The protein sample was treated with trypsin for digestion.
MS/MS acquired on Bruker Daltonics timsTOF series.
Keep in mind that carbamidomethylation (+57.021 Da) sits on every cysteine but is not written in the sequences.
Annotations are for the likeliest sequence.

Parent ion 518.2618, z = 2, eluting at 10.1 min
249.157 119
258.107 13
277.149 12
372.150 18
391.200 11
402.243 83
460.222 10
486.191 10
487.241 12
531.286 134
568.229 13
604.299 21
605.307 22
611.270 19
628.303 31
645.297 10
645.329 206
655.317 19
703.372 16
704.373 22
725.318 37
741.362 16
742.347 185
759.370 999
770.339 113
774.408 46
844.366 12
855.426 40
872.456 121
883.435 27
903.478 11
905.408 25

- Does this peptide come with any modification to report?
  Modifications to report: none.

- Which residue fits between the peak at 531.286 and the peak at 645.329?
  The interval measures 114.043 and matches asparagine (N), residue mass 114.043.

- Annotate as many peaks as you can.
  y3+ +QVR	402.243
y4+ +E	531.286
y5+ +N	645.329
y6+ +N	759.370
y7+ +I	872.456
b3+ +YIN	391.200
y5-NH3+	628.303
y6-H2O+	741.362
y6-NH3+	742.347
y7-NH3+	855.426
a2+	249.157
int EQ	258.107
int NEQ	372.150
int NNEQ	486.191

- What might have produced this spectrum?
  1) YINNEQVR, firm

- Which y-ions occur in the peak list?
  y3, y4, y5, y6 and y7.

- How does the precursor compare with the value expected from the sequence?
  Calc. m/z 518.2645, error -5.3 ppm.